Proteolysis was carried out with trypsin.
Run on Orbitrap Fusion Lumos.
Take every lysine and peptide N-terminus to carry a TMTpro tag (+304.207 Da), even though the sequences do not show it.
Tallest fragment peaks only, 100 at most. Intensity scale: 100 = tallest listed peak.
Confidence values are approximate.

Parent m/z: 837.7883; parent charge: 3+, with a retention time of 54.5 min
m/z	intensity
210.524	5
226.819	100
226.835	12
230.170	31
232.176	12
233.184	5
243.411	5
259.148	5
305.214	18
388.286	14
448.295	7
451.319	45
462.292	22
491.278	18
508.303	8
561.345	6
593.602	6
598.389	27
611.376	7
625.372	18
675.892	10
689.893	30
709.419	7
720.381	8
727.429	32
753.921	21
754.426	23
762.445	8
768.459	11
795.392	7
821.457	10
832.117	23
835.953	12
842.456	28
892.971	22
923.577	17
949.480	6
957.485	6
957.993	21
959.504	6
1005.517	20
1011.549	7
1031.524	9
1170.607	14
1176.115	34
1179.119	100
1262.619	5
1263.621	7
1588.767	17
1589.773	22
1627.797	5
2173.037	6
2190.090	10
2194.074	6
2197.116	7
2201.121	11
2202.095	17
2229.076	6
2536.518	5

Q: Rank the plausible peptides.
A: GEKPTQEQYDEFK - high

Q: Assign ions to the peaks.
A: {"y1": 451.319, "y3": 727.429, "b7^2+": 689.893, "y4": 842.456, "y2": 598.389, "b8^2+ 13C": 754.426, "prec-NH3^3+": 832.117, "b10^2+": 892.971, "y10 13C": 1589.773, "b3^2+": 462.292, "b8^2+": 753.921, "y5": 1005.517, "b2": 491.278, "whole tag": 305.214, "b6^2+": 625.372, "y10": 1588.767, "b3": 923.577, "y7 13C": 1263.621, "y3-H2O": 709.419, "b5^2+": 561.345, "b11^2+": 957.485, "y7": 1262.619}

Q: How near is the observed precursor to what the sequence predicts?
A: By calculation the m/z is 837.7898, which means an error of -1.7 ppm.